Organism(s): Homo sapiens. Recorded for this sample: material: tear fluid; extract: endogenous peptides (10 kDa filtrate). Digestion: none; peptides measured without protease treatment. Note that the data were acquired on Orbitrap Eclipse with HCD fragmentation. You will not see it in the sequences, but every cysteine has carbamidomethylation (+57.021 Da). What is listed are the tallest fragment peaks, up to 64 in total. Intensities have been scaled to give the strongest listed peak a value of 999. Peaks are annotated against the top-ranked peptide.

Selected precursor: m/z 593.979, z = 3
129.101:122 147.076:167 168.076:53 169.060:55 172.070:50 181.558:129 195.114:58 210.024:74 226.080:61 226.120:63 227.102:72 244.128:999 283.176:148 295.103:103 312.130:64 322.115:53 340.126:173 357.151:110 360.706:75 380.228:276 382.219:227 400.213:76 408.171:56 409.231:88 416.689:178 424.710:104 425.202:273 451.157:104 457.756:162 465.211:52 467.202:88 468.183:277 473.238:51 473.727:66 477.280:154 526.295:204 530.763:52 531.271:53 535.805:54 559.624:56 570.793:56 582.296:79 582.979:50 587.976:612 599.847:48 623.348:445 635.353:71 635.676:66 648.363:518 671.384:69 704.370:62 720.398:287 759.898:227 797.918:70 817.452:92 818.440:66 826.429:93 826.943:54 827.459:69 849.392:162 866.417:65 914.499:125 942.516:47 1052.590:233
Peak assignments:
* 147.076 = y1
* 244.128 = y2
* 526.295 = y5
* 623.348 = y6
* 720.398 = y7
* 360.706 = y7++
* 817.452 = y8
* 409.231 = y8++
* 914.499 = y9
* 457.756 = y9++
* 535.805 = y10++
* 648.363 = y12++
* 797.918 = y15++
* 826.429 = y16++
* 357.151 = b4
* 866.417 = b8
* 530.763 = b10++
* 227.102 = y2-NH3
* 168.076 = b2-H2O
* 169.060 = b2-NH3
* 226.080 = b3-NH3
* 340.126 = b4-NH3
* 467.202 = b5-H2O
* 468.183 = b5-NH3
* 849.392 = b8-NH3
* 424.710 = b8-H2O++
* 425.202 = b8-NH3++
* 473.238 = b9-H2O++
* 473.727 = b9-NH3++
* 759.898 = b15-H2O++
* 587.976 = parent-H2O+++
* 172.070 = internal GN
* 283.176 = internal PGK
* 380.228 = internal PPGK
* 382.219 = internal PQR
* 477.280 = internal PPPGK
Rank 1: QGGNQPQRPPPPPGKPQ (99%)
Monoisotopic mass: 1778.9176 Da | Protein: Basic salivary proline-rich protein 4 (PRB4, P10163) | Residues: 42-58